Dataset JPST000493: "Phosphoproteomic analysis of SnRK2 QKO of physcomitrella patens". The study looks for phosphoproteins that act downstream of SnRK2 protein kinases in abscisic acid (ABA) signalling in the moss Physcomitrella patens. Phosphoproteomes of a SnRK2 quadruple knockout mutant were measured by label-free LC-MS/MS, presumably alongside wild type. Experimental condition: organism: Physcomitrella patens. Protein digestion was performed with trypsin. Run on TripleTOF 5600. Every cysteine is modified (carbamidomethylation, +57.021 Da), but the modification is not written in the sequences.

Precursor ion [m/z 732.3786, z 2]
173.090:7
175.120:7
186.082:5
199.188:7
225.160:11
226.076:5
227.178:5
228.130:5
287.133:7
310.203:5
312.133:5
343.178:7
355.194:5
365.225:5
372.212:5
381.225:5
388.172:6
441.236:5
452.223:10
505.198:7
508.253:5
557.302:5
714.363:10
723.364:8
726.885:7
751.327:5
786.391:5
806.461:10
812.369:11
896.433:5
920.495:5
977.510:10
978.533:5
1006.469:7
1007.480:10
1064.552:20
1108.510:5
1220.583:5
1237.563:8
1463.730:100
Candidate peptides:
  TANLSGNQIINYR (90%)
PTMs: none | Cleavages seen: 8 of 12 | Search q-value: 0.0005 | Precursor neutral mass: 1462.743 Da | Residues the ladder does not order: T1-A2, Q8-I10, N11-Y12
Fragment matches: 173.09 -> b2; 175.12 -> y1; 287.13 -> b3; 452.22 -> y3; 806.46 -> y6; 920.50 -> y7; 977.51 -> y8; 1064.55 -> y9